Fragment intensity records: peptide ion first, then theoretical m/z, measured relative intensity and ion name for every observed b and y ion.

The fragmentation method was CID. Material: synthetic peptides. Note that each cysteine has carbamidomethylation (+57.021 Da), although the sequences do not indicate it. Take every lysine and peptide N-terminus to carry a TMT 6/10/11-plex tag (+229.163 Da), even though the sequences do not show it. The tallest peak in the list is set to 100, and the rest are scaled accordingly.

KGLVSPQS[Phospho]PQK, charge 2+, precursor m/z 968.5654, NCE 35
376.276(19.0) (y1)
504.334(3.0) (y2)
584.876(3.0) (b7^2)
587.428(15.0) (b1)
601.387(100.0) (y3)
644.450(5.0) (b2)
675.355(2.0) (y10^2)
716.902(3.0) (b9^2)
757.534(12.0) (b3)
768.385(5.0) (y4)
780.931(6.0) (b10^2)
856.602(38.0) (b4)
896.444(14.0) (y5)
943.634(40.0) (b5)
993.497(12.0) (y6)
1040.687(3.0) (b6)
1080.529(11.0) (y7)
1168.745(8.0) (b7)
1179.597(4.0) (y8)
1292.681(1.0) (y9)
1335.744(4.0) (b8)
1349.703(6.0) (y10)
1560.855(6.0) (b10)

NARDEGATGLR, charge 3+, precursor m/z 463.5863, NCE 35
144.605(2.0) (y2^2)
173.116(3.0) (y3^2)
175.119(23.0) (y1)
223.640(1.0) (y4^2)
259.158(1.0) (y5^2)
286.179(17.0) (b3^2)
287.669(48.0) (y6^2)
288.203(2.0) (y2)
344.213(100.0) (b1)
345.224(20.0) (y3)
352.190(2.0) (y7^2)
408.214(40.0) (b5^2)
409.704(6.0) (y8^2)
415.250(20.0) (b2)
436.725(14.0) (b6^2)
446.272(34.0) (y4)
472.243(8.0) (b7^2)
487.754(4.0) (y9^2)
517.309(13.0) (y5)
522.767(22.0) (b8^2)
551.278(79.0) (b9^2)
571.351(8.0) (b3)
574.331(50.0) (y6)
607.820(79.0) (b10^2)
686.378(3.0) (b4)
703.373(18.0) (y7)
818.400(7.0) (y8)
1101.549(3.0) (b9)

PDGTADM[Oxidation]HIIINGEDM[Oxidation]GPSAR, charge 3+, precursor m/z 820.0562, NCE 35
430.241(6.0) (y4)
442.250(14.9) (b2)
487.262(10.4) (y5)
499.271(3.0) (b3)
535.742(64.2) (b8^2)
581.761(3.0) (y11^2)
592.284(100.0) (b9^2)
600.319(6.0) (b4)
634.298(28.4) (y6)
638.304(3.0) (y12^2)
648.826(82.1) (b10^2)
671.356(4.5) (b5)
694.846(6.0) (y13^2)
705.368(44.8) (b11^2)
749.325(14.9) (y7)
762.390(43.3) (b12^2)
763.375(32.8) (y14^2)
786.383(61.2) (b6)
790.901(11.9) (b13^2)
836.893(10.4) (y15^2)
855.422(11.9) (b14^2)
878.367(7.5) (y8)
894.406(3.0) (y16^2)
912.935(14.9) (b15^2)
929.925(3.0) (y17^2)
933.419(37.3) (b7)
935.389(34.3) (y9)
980.449(3.0) (y18^2)
986.453(10.4) (b16^2)
1008.959(6.0) (y19^2)
1014.964(7.5) (b17^2)
1049.432(47.8) (y10)
1063.490(1.5) (b18^2)
1066.473(3.0) (y20^2)
1070.477(9.0) (b8)
1107.006(4.5) (b19^2)
1142.525(7.5) (b20^2)
1162.516(44.8) (y11)
1183.562(3.0) (b9)
1275.600(49.2) (y12)
1296.646(3.0) (b10)
1388.684(7.5) (y13)
1409.730(6.0) (b11)

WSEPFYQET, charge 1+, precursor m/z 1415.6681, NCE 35
416.250(7.0) (b1)
503.282(11.0) (b2)
632.324(78.0) (b3)
729.377(7.0) (b4)
784.351(18.0) (y6)
876.445(38.0) (b5)
913.394(2.0) (y7)
1000.426(2.0) (y8)
1039.509(58.0) (b6)
1167.567(75.0) (b7)
1296.610(100.0) (b8)

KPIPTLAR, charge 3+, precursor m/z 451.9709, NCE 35
175.119(12.0) (y1)
230.648(44.0) (y4^2)
246.156(1.0) (y2)
294.218(100.0) (b1^2)
342.744(12.0) (b2^2)
359.240(3.0) (y3)
399.286(76.0) (b3^2)
460.288(3.0) (y4)
498.336(49.0) (b5^2)
554.878(80.0) (b6^2)
557.341(57.0) (y5)
587.428(14.0) (b1)
590.397(46.0) (b7^2)
670.425(2.0) (y6)
767.477(64.0) (y7)
797.565(3.0) (b3)

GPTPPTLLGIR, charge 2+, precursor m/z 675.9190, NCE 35
286.200(1.8) (y5^2)
287.192(35.1) (b1)
288.203(7.0) (y2)
345.224(7.0) (y3)
384.244(3.5) (b2)
433.777(12.3) (y8^2)
458.309(10.5) (y4)
484.300(3.5) (y9^2)
485.292(64.9) (b3)
571.393(5.3) (y5)
769.493(15.8) (y7)
780.445(21.1) (b6)
866.546(100.0) (y8)
893.529(35.1) (b7)
967.594(7.0) (y9)
1006.613(36.8) (b8)
1063.635(35.1) (b9)
1064.646(87.7) (y10)
1176.719(28.1) (b10)

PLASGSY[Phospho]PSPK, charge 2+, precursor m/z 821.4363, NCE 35
376.276(34.0) (y1)
440.307(36.0) (b2)
450.725(3.0) (y5^2)
473.328(100.0) (y2)
494.241(1.0) (y6^2)
511.344(66.0) (b3)
522.752(1.0) (y7^2)
560.361(8.0) (y3)
566.268(2.0) (y8^2)
598.376(37.0) (b4)
601.786(2.0) (y9^2)
655.398(21.0) (b5)
657.413(71.0) (y4)
658.328(21.0) (y10^2)
742.430(52.0) (b6)
900.443(8.0) (y5)
985.459(28.0) (b7)
987.475(13.0) (y6)
1044.496(33.0) (y7)
1082.512(4.0) (b8)
1131.528(39.0) (y8)
1169.544(21.0) (b9)
1202.566(24.0) (y9)
1266.597(12.0) (b10)
1315.650(6.0) (y10)

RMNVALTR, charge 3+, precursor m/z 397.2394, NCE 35
175.119(35.0) (y1)
193.639(14.0) (b1^2)
195.129(2.0) (y3^2)
230.648(6.0) (y4^2)
259.160(10.0) (b2^2)
276.167(21.0) (y2)
280.182(3.0) (y5^2)
316.181(30.0) (b3^2)
337.203(2.0) (y6^2)
365.715(23.0) (b4^2)
386.271(13.0) (b1)
389.251(65.0) (y3)
401.234(43.0) (b5^2)
457.776(64.0) (b6^2)
460.288(92.0) (y4)
508.300(79.0) (b7^2)
517.312(100.0) (b2)
559.356(17.0) (y5)
631.355(2.0) (b3)
673.399(7.0) (y6)
730.423(2.0) (b4)
801.460(8.0) (b5)
804.440(5.0) (y7)
914.544(3.0) (b6)

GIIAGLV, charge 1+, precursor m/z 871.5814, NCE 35
359.229(2.0) (y4)
400.276(3.0) (b2)
472.313(6.0) (y5)
513.360(7.0) (b3)
584.397(30.0) (b4)
585.397(9.0) (y6)
641.418(20.0) (b5)
754.502(100.0) (b6)